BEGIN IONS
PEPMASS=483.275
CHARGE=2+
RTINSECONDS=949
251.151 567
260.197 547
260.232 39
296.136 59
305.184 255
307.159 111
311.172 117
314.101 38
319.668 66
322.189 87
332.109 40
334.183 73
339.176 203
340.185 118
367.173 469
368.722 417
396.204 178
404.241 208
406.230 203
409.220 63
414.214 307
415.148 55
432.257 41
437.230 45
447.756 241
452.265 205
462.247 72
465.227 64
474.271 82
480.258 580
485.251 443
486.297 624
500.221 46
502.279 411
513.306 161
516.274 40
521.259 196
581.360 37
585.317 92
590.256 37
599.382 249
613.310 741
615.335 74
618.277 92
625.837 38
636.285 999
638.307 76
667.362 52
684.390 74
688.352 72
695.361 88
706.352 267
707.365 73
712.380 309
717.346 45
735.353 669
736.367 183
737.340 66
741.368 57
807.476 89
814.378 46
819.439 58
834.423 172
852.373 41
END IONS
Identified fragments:
486.297	y(4)
480.258	b(5)
260.197	y(2)
367.173	b(4)
368.722	y(6)++
706.352	b(7)
599.382	y(5)
447.756	y(8)++
404.241	y(7)++
452.265	a(5)
339.176	a(4)
340.185	IPE internal
807.476	y(7)
322.189	AHI internal
474.271	prec-H2O++
462.247	b(5)-H2O
409.220	SAHI internal
296.136	SAH internal
819.439	b(8)
Leading candidate: ASAHIPELK [confident, 99%]
Modifications: none
Chemical formula: C43H72N12O13
Share of listed intensity explained: 38%
Bonds covered: 7 of 8
Protein: Corrinoid adenosyltransferase (MXAN_5941, Q1CZU5)
Location: 79-87
Taxon: Myxococcus xanthus
Neutral mass: 964.535 Da
Order taken from the database: P6-E7
Likely also present: HIYAQVVDDTTGK [z=3] - b(2) 251.151, y(3) 305.184, y(4) 406.230, b(3) 414.214, b(4) 485.251, y(5) 521.259, b(5) 613.310, y(6) 636.285, b(6) 712.380, y(7) 735.353, y(8) 834.423

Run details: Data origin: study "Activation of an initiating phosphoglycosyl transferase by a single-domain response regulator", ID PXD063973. Sample from Myxococcus xanthus DK 1622. Recorded for this sample: strain: DK1622 background; material: cells. The digestion used trypsin. Acquisition: HCD on Orbitrap Exploris 480.